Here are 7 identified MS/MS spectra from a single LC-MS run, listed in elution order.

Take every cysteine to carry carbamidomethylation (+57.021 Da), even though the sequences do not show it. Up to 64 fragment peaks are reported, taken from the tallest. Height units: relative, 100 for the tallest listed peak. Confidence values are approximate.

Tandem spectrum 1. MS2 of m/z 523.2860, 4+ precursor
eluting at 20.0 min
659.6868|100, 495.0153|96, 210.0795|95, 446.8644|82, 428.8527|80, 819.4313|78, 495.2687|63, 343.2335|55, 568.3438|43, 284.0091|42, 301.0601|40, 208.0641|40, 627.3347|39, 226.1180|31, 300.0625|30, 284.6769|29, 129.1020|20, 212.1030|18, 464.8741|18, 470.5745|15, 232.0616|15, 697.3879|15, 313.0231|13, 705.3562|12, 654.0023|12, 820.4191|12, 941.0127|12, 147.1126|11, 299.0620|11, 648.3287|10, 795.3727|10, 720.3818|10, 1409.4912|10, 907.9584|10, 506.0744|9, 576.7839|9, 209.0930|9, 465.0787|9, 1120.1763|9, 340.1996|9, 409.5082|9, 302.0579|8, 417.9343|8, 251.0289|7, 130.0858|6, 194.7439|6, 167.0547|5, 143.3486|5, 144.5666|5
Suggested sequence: IPNKPTQQKDDKEPQPVK
Confidence in the match: 0.90
Formula: C91H152N26O30
Monoisotopic mass: 2089.1168 Da
Intensity explained: 44%
Order not shown by the fragments: N3-K4, P5-T6, Q7-K12, P14-Q15, P16-V17
Peak identities: 659.6868 (y17^3+), 495.0153 (y17^4+), 819.4313 (y14^2+), 495.2687 (y17^4+ 13C), 343.2335 (y3), 568.3438 (y5), 627.3347 (y16^3+), 284.6769 (y5^2+), 129.1020 (y1-18), 697.3879 (y6), 147.1126 (y1), 720.3818 (y12^2+), 340.1996 (internal PNK), 130.0858 (y1-17)

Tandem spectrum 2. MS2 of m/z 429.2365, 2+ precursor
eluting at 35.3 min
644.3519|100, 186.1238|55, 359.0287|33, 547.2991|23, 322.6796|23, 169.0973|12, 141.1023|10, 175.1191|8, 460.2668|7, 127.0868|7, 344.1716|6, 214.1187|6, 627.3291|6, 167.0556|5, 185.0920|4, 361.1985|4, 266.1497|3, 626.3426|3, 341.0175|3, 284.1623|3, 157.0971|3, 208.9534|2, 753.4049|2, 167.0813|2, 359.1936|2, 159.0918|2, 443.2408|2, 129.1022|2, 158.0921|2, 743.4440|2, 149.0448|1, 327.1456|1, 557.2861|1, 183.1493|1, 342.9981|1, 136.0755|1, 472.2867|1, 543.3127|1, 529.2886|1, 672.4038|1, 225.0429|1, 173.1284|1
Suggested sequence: NVPSVWR
Confidence in the match: 0.99
Formula: C39H60N12O10
Monoisotopic mass: 856.4555 Da
Intensity explained: 74%
Order not shown by the fragments: N1-V2
Peak identities: 644.3519 (y5), 186.1238 (a2), 547.2991 (y4), 322.6796 (y5^2+), 175.1191 (y1), 460.2668 (y3), 344.1716 (y2-17), 214.1187 (b2), 627.3291 (y5-17), 185.0920 (internal PS), 361.1985 (y2), 266.1497 (internal VPS-18), 626.3426 (y5-18), 284.1623 (internal VPS), 157.0971 (internal PS-28), 167.0813 (internal PS-18), 159.0918 (W immonium), 443.2408 (y3-17), 158.0921 (y1-17), 529.2886 (y4-18)

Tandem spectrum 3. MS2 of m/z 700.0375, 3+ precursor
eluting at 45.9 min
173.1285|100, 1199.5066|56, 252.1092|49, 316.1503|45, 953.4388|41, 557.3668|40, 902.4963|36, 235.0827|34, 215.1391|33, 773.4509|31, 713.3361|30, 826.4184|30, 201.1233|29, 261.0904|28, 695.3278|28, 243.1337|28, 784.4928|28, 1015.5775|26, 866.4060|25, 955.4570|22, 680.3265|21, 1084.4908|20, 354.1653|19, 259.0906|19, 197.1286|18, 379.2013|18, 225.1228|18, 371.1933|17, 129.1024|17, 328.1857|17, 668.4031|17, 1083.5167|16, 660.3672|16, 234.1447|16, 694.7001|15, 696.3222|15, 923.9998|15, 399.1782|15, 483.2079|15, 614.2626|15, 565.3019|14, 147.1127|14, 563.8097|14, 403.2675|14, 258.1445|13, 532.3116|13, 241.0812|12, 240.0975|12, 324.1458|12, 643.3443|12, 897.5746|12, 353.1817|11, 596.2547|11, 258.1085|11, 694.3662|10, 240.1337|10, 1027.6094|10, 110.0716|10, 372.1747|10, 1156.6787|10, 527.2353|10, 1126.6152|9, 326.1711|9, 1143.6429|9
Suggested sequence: NHFQSVLEQLELQEKQK
Confidence in the match: 0.99
Formula: C92H148N26O30
Monoisotopic mass: 2097.0855 Da
Intensity explained: 42%
Order not shown by the fragments: N1-H2, K15-Q16
Peak identities: 252.1092 (b2), 902.4963 (y7), 235.0827 (b2-17), 773.4509 (y6), 713.3361 (b6), 826.4184 (b7), 695.3278 (b6-18), 1015.5775 (y8), 955.4570 (b8), 371.1933 (internal LEQ), 129.1024 (y1-18), 1083.5167 (b9), 660.3672 (y5), 694.7001 (precursor-17^3+ 13C), 923.9998 (y15^2+), 399.1782 (b3), 614.2626 (b5), 147.1127 (y1), 563.8097 (y9-17^2+), 403.2675 (y3), 258.1445 (y2-17), 532.3116 (y4), 643.3443 (y5-17), 353.1817 (internal LEQ-18), 596.2547 (b5-18), 694.3662 (precursor-17^3+), 110.0716 (H immonium), 527.2353 (b4), 1126.6152 (y9-17), 1143.6429 (y9)

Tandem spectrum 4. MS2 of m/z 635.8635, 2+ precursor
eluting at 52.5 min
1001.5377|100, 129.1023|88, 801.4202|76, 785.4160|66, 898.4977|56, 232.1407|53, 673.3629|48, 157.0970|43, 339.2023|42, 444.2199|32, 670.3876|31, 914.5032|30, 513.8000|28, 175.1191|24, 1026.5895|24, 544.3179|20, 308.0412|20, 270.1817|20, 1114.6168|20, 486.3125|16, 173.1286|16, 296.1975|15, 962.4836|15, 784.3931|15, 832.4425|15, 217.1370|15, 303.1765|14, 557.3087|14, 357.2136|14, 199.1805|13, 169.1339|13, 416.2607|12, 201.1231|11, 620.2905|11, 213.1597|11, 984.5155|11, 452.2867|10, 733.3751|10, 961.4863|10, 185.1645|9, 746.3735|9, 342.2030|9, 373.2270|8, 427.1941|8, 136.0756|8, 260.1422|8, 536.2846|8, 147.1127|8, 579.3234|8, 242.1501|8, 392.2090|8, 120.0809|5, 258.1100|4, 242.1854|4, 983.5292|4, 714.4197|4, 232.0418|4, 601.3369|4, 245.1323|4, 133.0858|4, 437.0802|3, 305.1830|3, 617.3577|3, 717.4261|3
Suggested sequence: (+43.01)-LISLQEQLQR
Confidence in the match: 0.90
Formula: C54H95N17O18
Monoisotopic mass: 1269.7041 Da
Intensity explained: 52%
Order not shown by the fragments: none
Peak identities: 1001.5377 (y8), 129.1023 (a1), 801.4202 (y6), 673.3629 (y5), 157.0970 (b1), 339.2023 (b3-18), 914.5032 (y7), 175.1191 (y1), 544.3179 (y4), 270.1817 (b2), 1114.6168 (y9), 173.1286 (internal IS-28), 784.3931 (y6-17), 303.1765 (y2), 357.2136 (b3), 416.2607 (y3), 201.1231 (internal IS), 984.5155 (y8-17), 452.2867 (b4-18), 242.1501 (internal LQ), 392.2090 (y6-18^2+), 258.1100 (internal QE), 242.1854 (a2), 983.5292 (y8-18)

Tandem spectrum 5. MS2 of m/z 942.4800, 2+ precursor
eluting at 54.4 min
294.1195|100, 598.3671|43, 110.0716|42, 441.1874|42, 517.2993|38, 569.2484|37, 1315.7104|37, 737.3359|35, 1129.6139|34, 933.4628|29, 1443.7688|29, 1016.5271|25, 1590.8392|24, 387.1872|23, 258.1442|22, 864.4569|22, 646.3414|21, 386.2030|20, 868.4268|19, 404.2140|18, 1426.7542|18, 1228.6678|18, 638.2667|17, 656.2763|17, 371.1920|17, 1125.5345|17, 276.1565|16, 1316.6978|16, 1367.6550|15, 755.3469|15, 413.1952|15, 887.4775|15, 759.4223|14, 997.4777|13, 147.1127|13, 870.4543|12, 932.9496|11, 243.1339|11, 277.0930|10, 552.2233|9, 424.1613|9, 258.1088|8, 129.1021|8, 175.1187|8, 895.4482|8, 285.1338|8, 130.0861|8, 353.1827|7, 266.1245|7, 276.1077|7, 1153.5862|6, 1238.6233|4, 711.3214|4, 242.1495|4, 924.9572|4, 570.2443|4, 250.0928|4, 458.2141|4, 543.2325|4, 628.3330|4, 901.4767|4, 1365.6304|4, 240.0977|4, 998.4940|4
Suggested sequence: (+42.01)-NHFQSVLEQLELQEK
Confidence in the match: 0.99
Formula: C83H130N22O28
Monoisotopic mass: 1882.9425 Da
Intensity explained: 88%
Order not shown by the fragments: none
Peak identities: 294.1195 (b2), 110.0716 (H immonium), 441.1874 (b3), 517.2993 (y4), 569.2484 (b4), 1315.7104 (y11), 737.3359 (b6-18), 1129.6139 (y9), 933.4628 (precursor-18^2+), 1443.7688 (y12), 1016.5271 (y8), 1590.8392 (y13), 387.1872 (y3-17), 258.1442 (y2-18), 864.4569 (y14^2+), 646.3414 (y5), 386.2030 (y3-18), 868.4268 (b7), 404.2140 (y3), 1426.7542 (y12-17), 1228.6678 (y10), 638.2667 (b5-18), 656.2763 (b5), 371.1920 (internal LEQ), 1125.5345 (b9), 276.1565 (y2), 1367.6550 (b11), 755.3469 (b6), 413.1952 (a3), 887.4775 (y7), 759.4223 (y6), 997.4777 (b8), 147.1127 (y1), 870.4543 (y7-17), 243.1339 (internal LE), 277.0930 (b2-17), 552.2233 (b4-17), 424.1613 (b3-17), 258.1088 (internal EQ), 129.1021 (y1-18), 285.1338 (internal HF), 130.0861 (y1-17), 353.1827 (internal LEQ-18), 266.1245 (a2), 276.1077 (b2-18), 1238.6233 (b10), 242.1495 (internal QL), 628.3330 (y5-18), 240.0977 (internal EQ-18)

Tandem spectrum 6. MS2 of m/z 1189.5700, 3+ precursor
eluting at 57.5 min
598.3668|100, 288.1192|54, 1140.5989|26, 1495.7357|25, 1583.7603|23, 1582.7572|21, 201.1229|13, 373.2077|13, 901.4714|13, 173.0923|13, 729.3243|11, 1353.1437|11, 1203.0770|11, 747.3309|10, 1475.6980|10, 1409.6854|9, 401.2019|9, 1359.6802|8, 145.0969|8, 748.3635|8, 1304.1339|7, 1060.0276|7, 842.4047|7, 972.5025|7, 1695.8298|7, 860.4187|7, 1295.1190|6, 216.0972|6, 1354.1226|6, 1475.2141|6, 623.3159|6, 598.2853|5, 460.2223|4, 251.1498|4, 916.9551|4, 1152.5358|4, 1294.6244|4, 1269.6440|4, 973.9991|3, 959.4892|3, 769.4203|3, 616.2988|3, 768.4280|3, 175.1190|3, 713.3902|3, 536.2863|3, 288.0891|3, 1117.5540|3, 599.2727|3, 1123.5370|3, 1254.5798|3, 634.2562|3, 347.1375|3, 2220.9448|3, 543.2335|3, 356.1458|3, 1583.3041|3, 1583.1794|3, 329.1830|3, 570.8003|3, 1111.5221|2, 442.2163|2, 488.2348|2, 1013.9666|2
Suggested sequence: (+43.01)-TADISQMLVCTADGDIHLSPEEPAASTDPNIVR
Confidence in the match: 0.90
Formula: C148H240N42O56S2
Monoisotopic mass: 3565.6665 Da
Intensity explained: 65%
Order not shown by the fragments: T1-A2, D3-C10, A12-I16, P20-E21, P23-A24, S26-T27, P29-V32
Peak identities: 598.3668 (y5), 288.1192 (internal TAD), 1140.5989 (y11), 1495.7357 (y14), 1583.7603 (y15 13C), 1582.7572 (y15), 201.1229 (internal IS), 901.4714 (y8), 173.0923 (internal TA), 1203.0770 (y23^2+), 145.0969 (internal TA-28), 748.3635 (y14^2+), 972.5025 (y9), 1695.8298 (y16), 216.0972 (b2), 460.2223 (internal ISQM), 251.1498 (internal IH), 916.9551 (y17^2+), 1152.5358 (y22^2+), 1269.6440 (y12), 175.1190 (y1), 713.3902 (y6), 347.1375 (internal SQM), 356.1458 (internal PEE), 329.1830 (internal ISQ), 570.8003 (y11^2+)

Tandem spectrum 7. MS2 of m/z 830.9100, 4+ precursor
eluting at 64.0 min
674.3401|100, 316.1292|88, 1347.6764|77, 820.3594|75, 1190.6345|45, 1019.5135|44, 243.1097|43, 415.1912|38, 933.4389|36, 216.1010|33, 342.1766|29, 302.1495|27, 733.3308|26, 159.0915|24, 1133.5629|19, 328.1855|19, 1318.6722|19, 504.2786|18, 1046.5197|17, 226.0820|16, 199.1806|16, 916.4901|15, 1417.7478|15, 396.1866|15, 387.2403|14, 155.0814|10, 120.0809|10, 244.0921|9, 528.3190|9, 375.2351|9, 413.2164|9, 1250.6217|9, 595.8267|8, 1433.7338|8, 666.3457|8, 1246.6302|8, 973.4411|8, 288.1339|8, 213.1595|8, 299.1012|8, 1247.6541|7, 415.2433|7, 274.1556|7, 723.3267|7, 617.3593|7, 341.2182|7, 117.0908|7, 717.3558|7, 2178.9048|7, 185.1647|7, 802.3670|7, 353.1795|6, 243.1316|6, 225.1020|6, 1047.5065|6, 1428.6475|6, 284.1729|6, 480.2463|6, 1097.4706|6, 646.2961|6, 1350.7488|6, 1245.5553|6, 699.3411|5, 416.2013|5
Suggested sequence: WEVIAEDGTKEIESQGSIPGFLISSGMSSHK selected as M+1
Confidence in the match: 0.90
Formula: C145H227N37O50S
Monoisotopic mass: 3318.6078 Da
Intensity explained: 54%
Order not shown by the fragments: W1-E2, I4-I18, G20-F21, G26-S29, H30-K31
Peak identities: 674.3401 (y13^2+), 316.1292 (b2), 1347.6764 (y13), 820.3594 (y8), 415.1912 (b3), 933.4389 (y9), 216.1010 (y6^3+), 302.1495 (internal PGF), 733.3308 (y7), 159.0915 (W immonium), 1046.5197 (y10), 155.0814 (internal PG), 120.0809 (F immonium), 528.3190 (internal PGFLI), 1250.6217 (y12), 288.1339 (a2), 213.1595 (internal VI), 185.1647 (internal VI-28), 802.3670 (y8-18), 243.1316 (internal EI), 284.1729 (y2), 646.2961 (y6)

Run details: The biological material was derived from Homo sapiens. Protease: trypsin. Precursor fragmentation: HCD.